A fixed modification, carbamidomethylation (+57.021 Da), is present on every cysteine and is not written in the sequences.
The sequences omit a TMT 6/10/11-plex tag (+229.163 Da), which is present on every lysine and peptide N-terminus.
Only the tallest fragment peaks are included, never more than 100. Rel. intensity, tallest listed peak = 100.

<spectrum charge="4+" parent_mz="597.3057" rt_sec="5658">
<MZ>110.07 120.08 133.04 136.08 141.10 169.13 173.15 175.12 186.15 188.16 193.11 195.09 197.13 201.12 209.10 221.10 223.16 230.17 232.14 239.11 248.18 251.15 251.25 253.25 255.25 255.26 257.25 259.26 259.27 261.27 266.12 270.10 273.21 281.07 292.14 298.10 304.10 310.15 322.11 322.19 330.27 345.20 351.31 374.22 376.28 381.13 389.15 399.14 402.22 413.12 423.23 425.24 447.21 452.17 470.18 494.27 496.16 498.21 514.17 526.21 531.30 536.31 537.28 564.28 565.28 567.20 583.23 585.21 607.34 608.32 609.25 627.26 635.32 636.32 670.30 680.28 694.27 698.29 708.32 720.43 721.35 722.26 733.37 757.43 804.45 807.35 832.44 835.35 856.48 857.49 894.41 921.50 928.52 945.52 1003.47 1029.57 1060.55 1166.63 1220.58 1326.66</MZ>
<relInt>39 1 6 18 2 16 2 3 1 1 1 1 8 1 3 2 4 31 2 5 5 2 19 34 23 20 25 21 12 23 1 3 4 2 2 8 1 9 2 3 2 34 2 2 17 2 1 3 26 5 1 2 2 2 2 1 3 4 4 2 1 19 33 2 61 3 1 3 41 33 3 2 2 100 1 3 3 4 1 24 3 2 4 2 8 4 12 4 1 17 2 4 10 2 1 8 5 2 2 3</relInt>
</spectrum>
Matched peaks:
* 376.28 = y1 +K
* 536.31 = y2 +C
* 607.34 = y3 +A
* 720.43 = y4 +I
* 857.49 = y5 +H
* 928.52 = y6 +A
* 1029.57 = y7 +T
* 1166.63 = y8 +H
* 1326.66 = y9 +C
* 721.35 = y10^2 +D
* 345.20 = b1 +N(+0.98)
* 402.22 = b2 +G
* 565.28 = b3 +Y
* 636.32 = b4 +A
* 733.37 = b5 +P
* 832.44 = b6 +V
* 945.52 = b7 +L
* 1060.55 = b8 +D
* 1220.58 = b9 +C
* 374.22 = a2
* 537.28 = a3
* 608.32 = a4
* 804.45 = a6
* 169.13 = internal PV-28
* 197.13 = internal PV
* 209.10 = internal AH
* 221.10 = internal HT-18
* 223.16 = internal HI-28
* 239.11 = internal HT
* 251.15 = internal HI
* 270.10 = internal CH-28
* 292.14 = internal HTA-18
* 298.10 = internal CH
* 310.15 = internal HTA
* 322.19 = internal AHI
* 381.13 = internal CHT-18
* 389.15 = internal LDC
* 399.14 = internal CHT
* 413.12 = internal DCH
* 423.23 = internal TAHI
* 425.24 = internal PVLD
* 447.21 = internal HTAH
* 470.18 = internal CHTA
* 514.17 = internal DCHT
* 526.21 = internal LDCH
* 110.07 = imm H
* 133.04 = imm C(cam)
* 136.08 = imm Y
* 230.17 = tag ion
Putative peptide: N(+0.98)GYAPVLDCHTAHIACK 99%
Modified residues: deamidation on N1 | Monoisotopic mass: 2385.1975 Da | Error: -1.6 ppm | Explained intensity: 70% | Bonds covered: 16 of 16 | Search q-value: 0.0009 | Protein: Elongation factor 1-alpha (EF1-alpha, Q6BD10) | Residues: 355-371 | Order taken from the database: none

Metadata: The sample originates from Mytilus galloprovincialis. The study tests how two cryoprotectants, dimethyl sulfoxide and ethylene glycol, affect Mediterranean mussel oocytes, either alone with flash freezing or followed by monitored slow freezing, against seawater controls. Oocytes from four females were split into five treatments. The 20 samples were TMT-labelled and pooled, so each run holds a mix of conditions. Experimental condition: material: oocytes; multiplexed conditions: seawater control, DMSO 1.5 M, ethylene glycol 1.5 M, each cryoprotectant with flash freezing or monitored slow freezing; fraction: 3. Cleavage enzyme: trypsin. Acquired on LTQ Orbitrap Elite.